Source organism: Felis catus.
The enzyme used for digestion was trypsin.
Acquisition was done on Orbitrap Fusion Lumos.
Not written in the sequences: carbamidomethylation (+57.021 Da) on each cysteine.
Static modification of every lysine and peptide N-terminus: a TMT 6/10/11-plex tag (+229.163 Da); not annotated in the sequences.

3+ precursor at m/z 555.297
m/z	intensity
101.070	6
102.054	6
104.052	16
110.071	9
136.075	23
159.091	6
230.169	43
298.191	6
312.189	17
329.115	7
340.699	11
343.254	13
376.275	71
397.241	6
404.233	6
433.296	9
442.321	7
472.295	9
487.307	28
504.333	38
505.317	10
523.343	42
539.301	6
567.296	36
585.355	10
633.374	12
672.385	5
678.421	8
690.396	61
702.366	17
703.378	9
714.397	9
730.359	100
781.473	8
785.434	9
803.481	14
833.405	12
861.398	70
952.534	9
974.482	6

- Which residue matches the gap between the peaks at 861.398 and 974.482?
  Observed difference: 113.084. Matching residue: leucine or isoleucine (L/I). Residue mass: 113.084.

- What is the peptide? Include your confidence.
  SSYYMIGEQK
Confidence: secure, 99%

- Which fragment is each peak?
  Q immonium (101.070) | E immonium (102.054) | M immonium (104.052) | Y immonium (136.075) | whole tag (230.169) | y1 (376.275) | b2 (404.233) | y2-NH3 (487.307) | y2 (504.333) | a3 (539.301) | b3 (567.296) | y3 (633.374) | y4-H2O (672.385) | y4 (690.396) | a4 (702.366) | b4 (730.359) | y5 (803.481) | a5 (833.405) | b5 (861.398) | b6 (974.482)

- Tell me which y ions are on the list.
  y1, y2, y3, y4 and y5.

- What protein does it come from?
  Nicotinamide N-methyltransferase (NNMT, A0ABI7ZDY4), residues 200 to 209.

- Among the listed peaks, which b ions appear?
  b2, b3, b4, b5 and b6.

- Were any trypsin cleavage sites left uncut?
  Zero missed sites.